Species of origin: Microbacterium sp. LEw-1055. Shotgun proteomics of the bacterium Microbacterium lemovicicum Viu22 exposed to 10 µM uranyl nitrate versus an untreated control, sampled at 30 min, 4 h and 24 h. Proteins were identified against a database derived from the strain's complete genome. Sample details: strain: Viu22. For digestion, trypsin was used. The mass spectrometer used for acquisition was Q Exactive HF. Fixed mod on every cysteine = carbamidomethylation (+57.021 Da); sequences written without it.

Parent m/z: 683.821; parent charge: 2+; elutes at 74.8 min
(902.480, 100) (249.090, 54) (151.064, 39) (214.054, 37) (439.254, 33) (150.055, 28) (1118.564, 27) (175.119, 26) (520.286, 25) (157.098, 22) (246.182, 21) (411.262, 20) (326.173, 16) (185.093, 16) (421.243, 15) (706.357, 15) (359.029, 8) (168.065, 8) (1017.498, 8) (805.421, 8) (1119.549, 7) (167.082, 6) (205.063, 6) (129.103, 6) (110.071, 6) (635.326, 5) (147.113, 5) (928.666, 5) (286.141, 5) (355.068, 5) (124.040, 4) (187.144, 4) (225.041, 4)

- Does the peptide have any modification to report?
  Yes. Modification(s): oxidation on M2.

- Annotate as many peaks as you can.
  175.12 → y1 +R
520.29 → y4 +MLT
635.33 → y5 +D
706.36 → y6 +A
805.42 → y7 +V
902.48 → y8 +P
1017.50 → y9 +D
1118.56 → y10 +T
249.09 → b2 +TM(ox)
185.09 → b2-64
286.14 → b3-64

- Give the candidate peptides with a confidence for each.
  TM(ox)TDPVADMLTR
Confidence in the match: secure, 99%

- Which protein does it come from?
  Small ribosomal subunit protein uS8 (rpsH, A0A147EWJ9, Microbacterium testaceum), residues 2 to 13.